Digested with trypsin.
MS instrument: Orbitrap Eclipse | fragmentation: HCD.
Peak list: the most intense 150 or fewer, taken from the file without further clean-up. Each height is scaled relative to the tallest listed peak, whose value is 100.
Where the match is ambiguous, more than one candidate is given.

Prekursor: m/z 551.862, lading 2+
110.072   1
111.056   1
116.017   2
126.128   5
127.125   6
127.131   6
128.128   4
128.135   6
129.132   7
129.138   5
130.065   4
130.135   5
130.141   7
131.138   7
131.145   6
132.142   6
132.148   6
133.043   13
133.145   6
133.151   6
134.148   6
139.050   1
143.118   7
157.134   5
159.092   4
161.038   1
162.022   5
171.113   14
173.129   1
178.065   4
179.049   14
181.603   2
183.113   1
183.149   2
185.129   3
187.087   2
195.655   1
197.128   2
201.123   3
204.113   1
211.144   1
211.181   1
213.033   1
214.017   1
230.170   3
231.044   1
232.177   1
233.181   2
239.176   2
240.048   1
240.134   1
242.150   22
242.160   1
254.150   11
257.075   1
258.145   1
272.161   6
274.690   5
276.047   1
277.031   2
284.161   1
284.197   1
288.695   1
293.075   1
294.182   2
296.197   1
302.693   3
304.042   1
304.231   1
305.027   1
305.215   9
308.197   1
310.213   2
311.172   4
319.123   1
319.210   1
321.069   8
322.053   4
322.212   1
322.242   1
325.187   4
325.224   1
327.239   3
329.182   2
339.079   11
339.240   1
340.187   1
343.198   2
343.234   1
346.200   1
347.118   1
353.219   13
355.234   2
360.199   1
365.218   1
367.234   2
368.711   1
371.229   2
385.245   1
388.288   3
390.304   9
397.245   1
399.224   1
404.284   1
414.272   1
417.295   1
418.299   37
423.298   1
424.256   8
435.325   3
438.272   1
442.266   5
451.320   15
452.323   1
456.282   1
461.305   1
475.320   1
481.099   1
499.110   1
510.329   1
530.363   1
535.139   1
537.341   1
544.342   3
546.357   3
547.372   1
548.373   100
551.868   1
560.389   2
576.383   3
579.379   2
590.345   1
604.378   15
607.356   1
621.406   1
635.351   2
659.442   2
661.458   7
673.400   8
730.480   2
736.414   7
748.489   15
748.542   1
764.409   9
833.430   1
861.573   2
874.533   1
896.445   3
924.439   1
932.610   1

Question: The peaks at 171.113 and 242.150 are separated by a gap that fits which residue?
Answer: The gap is 71.037, which matches alanine (A), residue mass 71.037.

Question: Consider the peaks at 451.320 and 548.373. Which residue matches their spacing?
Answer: Gap 97.053: proline (P), residue mass 97.053.

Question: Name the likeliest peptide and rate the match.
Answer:
1) AVAISLPK(+304.21) [secure]

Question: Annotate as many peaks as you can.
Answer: 548.373 is y_2; 242.150 is b_3; 748.489 is y_4; 451.320 is y_1; 171.113 is b_2; 254.150 is AIS-H2O internal; 305.215 is tag ion; 424.256 is b_5-H2O; 131.138 is reporter ion; 143.118 is a_2; 129.132 is reporter ion; 661.458 is y_3; 130.141 is reporter ion; 127.125 is reporter ion; 128.135 is reporter ion; 127.131 is reporter ion; 131.145 is reporter ion; 132.142 is reporter ion; 272.161 is AIS internal; 132.148 is reporter ion; 133.151 is reporter ion; 133.145 is reporter ion; 134.148 is reporter ion; 157.134 is AI-CO internal; 130.135 is reporter ion; 129.138 is reporter ion; 442.266 is b_5; 126.128 is reporter ion; 128.128 is reporter ion; 185.129 is AI internal; 201.123 is IS internal; 327.239 is a_4; 730.480 is y_4-H2O; 371.229 is VAIS internal; 861.573 is y_5; 355.234 is b_4; 183.149 is LP-CO internal; 414.272 is a_5; 173.129 is IS-CO internal; 452.323 is y_1 13C; 183.113 is IS-H2O internal; 284.197 is VAI internal; 932.610 is y_6; 211.144 is LP internal; 530.363 is y_2-H2O; 385.245 is AISL internal; 537.341 is b_6-H2O

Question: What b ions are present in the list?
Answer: b2, b3, b4 and b5.

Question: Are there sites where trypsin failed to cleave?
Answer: Zero missed sites.